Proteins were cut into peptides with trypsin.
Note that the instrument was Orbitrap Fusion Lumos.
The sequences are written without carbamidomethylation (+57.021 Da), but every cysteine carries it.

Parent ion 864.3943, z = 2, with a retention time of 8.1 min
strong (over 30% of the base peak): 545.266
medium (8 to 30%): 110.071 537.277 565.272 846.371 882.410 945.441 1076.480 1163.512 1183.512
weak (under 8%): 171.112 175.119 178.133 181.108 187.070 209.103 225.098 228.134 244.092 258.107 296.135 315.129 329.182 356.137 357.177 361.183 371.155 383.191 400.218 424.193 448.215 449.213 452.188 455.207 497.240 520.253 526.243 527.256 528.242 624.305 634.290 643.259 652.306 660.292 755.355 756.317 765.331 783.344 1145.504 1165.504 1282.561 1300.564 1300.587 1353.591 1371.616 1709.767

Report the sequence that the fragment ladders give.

Precursor neutral mass is 1726.774 Da (m/z 864.3943, charge state 2+).

The y series is read from the C-terminus and starts from water plus a proton (19.018):
y1 175.119: +156.101 = R
y ion 361.183: +186.064 = a gap that fits W, or A + D, or E + G (order open)
y ion 448.215: +87.032 = S
y ion 545.266: +97.051 = P
y ion 660.292: +115.026 = D
y ion 846.371: +186.079 = W
y ion 945.441: +99.070 = V
y ion 1076.480: +131.039 = M
y ion 1163.512: +87.032 = S
y ion 1300.564: +137.052 = H
y ion 1371.616: +71.052 = A
From the last y ion up to MH+: 356.17 = an unassigned stretch

The b ladder begins at 1.007 (a proton) and is read from the N-terminus:
b2 171.112: +170.105 = a gap that fits A + V, or G + L/I (order open)
b3 228.134: +57.022 = G
b4 357.177: +129.043 = E
b6 565.272: +208.095 = a gap that fits A + H (order open)
b7 652.306: +87.034 = S
b8 783.344: +131.038 = M
b9 882.410: +99.066 = V
b11 1183.512: +301.102 = a gap that fits D + W (order open)

Together the steps give (170.105 Da)GEAHSMVWDPS(186.064 Da)R, with each open stretch written as its mass.

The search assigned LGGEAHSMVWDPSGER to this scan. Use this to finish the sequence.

- LG: calculated 170.106, observed 170.105
- GE: calculated 186.064, observed 186.064
Total: 1726.773 Da calculated, 1726.774 Da from the precursor.

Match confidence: 0.99
Identified fragments: 175.119: y1; 361.183: y3; 448.215: y4; 545.266: y5; 660.292: y6; 846.371: y7; 945.441: y8; 1076.480: y9; 1163.512: y10; 1300.564: y11; 1371.616: y12; 171.112: b2; 228.134: b3; 357.177: b4; 565.272: b6; 652.306: b7; 783.344: b8; 882.410: b9; 1183.512: b11; 527.256: y5-H2O; 528.242: y5-NH3; 643.259: y6-NH3; 1145.504: y10-H2O; 1282.561: y11-H2O; 1353.591: y12-H2O; 634.290: b7-H2O; 765.331: b8-H2O; 1165.504: b11-H2O; 329.182: a4; 537.277: a6; 624.305: a7; 181.108: AH-CO internal; 187.070: GE internal; 209.103: AH internal; 225.098: HS internal; 244.092: GGE internal; 258.107: GEA internal; 296.135: AHS internal; 315.129: GGEA internal; 356.137: HSM internal; 371.155: PSGE internal; 455.207: HSMV internal; 110.071: imm. H